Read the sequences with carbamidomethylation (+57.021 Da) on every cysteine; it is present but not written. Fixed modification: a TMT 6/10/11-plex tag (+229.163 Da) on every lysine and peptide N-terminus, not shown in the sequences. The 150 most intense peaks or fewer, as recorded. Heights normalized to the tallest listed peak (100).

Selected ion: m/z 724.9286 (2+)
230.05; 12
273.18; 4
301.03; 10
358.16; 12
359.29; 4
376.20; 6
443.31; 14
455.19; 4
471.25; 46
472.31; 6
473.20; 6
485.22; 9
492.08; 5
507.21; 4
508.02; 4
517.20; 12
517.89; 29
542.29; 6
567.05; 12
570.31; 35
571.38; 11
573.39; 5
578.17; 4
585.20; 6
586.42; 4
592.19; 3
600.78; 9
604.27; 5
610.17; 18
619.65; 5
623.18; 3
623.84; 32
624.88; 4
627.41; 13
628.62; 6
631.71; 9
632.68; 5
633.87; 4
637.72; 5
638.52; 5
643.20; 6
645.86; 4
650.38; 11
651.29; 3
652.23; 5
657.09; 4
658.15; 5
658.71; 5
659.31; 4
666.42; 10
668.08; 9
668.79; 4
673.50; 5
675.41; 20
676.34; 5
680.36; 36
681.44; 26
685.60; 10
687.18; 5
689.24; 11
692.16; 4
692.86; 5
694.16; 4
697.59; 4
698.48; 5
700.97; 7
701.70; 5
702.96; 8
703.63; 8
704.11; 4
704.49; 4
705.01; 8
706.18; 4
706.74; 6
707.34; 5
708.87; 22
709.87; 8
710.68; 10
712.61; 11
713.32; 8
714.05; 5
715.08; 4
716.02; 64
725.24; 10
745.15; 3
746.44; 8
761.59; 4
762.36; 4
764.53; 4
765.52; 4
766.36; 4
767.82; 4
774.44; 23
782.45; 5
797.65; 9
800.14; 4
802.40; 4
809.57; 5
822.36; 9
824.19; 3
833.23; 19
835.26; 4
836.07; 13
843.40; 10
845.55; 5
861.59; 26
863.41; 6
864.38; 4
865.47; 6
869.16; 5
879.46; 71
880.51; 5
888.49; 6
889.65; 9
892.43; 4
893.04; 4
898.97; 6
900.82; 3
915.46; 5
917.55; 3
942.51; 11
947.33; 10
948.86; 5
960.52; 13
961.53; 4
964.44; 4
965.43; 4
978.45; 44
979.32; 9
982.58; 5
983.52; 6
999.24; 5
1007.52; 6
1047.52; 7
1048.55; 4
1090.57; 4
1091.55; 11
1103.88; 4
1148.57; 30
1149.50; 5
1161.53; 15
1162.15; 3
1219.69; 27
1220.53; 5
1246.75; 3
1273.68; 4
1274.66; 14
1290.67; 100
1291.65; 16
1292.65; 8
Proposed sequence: AGLVGFSVSNLR (prob. 0.99)
Mods: only the fixed ones
Molecular formula: C62[13C]4H110N17[15N]O18
Theoretical neutral mass: 1447.8350 Da
Precursor error: +5.3 ppm
Intensity explained: 37%
Protein: Phosphoribosylformylglycinamidine synthase (purL, Q8XA46)
Location: 330-341
Measured neutral mass: 1447.843 Da
Fragment ions: 879.46 [y_8+]; 716.02 [precursor-H2O++]; 471.25 [b_3+]; 978.45 [y_9+]; 570.31 [b_4+]; 1148.57 [y_11+]; 861.59 [b_7+]; 774.44 [b_6+]; 675.41 [y_6+]; 1161.53 [b_10+]; 1274.66 [b_11+]; 443.31 [a_3+]; 960.52 [b_8+]; 627.41 [b_5+]; 358.16 [b_2+]; 1091.55 [y_10+]; 942.51 [b_8-H2O+]; 571.38 [b_4+ M+1]; 301.03 [b_1+]; 843.40 [b_7-H2O+]; 822.36 [y_7+]; 979.32 [y_9+ M+1]; 746.44 [a_6+]; 1047.52 [b_9+]; 472.31 [b_3+ M+1]; 542.29 [a_4+]; 676.34 [y_6+ M+1]; 1149.50 [y_11+ M+1]; 880.51 [y_8+ M+1]; 273.18 [a_1+]; 1048.55 [b_9+ M+1]

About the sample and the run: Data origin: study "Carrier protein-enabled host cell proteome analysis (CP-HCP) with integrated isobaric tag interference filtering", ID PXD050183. The sample is from Escherichia coli. Sample conditions: strain: DH5-alpha; material: cell lysate digest; medium: LB broth. The proteins were cleaved with trypsin. Mass spectrometer: Orbitrap Fusion. Fragmentation method: CID. Expect fragment mass errors of up to 0.5 m/z.